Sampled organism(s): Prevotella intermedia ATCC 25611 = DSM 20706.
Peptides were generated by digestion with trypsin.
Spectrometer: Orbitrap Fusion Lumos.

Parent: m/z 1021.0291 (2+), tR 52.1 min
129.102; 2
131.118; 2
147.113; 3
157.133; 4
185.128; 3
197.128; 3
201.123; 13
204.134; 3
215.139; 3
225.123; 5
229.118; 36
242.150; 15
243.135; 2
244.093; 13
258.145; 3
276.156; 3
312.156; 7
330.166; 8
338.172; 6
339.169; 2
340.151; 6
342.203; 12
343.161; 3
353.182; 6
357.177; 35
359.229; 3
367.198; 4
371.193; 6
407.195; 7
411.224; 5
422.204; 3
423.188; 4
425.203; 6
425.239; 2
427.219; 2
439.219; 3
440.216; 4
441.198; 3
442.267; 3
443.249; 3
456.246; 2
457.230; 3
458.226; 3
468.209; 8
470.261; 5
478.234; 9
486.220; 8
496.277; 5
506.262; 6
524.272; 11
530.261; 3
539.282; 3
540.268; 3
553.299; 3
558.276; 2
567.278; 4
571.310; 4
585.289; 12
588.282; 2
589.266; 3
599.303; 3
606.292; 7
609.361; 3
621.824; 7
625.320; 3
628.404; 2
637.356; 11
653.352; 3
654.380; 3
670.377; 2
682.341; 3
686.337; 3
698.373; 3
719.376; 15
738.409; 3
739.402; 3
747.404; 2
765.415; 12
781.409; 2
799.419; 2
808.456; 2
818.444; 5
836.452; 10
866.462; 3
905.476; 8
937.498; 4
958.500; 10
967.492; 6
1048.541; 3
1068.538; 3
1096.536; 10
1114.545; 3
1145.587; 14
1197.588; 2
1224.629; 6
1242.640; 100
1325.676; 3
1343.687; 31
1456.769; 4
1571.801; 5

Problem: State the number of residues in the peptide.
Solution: Residue count: 18.

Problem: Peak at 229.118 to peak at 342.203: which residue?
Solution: The separation is 113.085, consistent with leucine or isoleucine (L/I) at residue mass 113.084.

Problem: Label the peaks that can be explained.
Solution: y11 1242.640, b2 229.118, int(LQD) 357.177, y12 1343.687, y6 719.376, int(LQ) 242.150, y10 1145.587, a2 201.123, int(QD) 244.093, b5 585.289, b3 342.203, int(PPE[Methyl]SVL) 637.356, int(PPE[Methyl]SV) 524.272, y4 478.234, int(ELQD) 486.220, int(DIT) 330.166, y8 905.476, y5 606.292, int(DIT-H2O) 312.156, y3 407.195, y11^2+ 621.824, y11-H2O 1224.629, int(PPE[Methyl]) 338.172, int(ELQ) 371.193, int(ELQ-H2O) 353.182, int(PPE[Methyl]S) 425.203, int(EL-H2O) 225.123, b4 470.261, y14 1571.801, y7 818.444, y13 1456.769, b5-H2O 567.278, y2 276.156, a4 442.267, int(QDIT) 458.226, int(IT) 215.139, y5-NH3 589.266, int(IT-H2O) 197.128, int(TPPE[Methyl]) 439.219, int(E[Methyl]SVL) 443.249, y2-H2O 258.145, y1 147.113, y12-H2O 1325.676, b6 698.373, y9 1048.541, int(EL) 243.135, y5-H2O 588.282, int(DITP) 427.219, y1-H2O 129.102, a6 670.377, b7 799.419, b7-H2O 781.409

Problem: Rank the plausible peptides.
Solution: VELQDITPPE[Methyl]SVLQAMEK
Confidence: high

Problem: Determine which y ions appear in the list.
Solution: y1, y2, y3, y4, y5, y6, y7, y8, y9, y10, y11, y12, y13 and y14.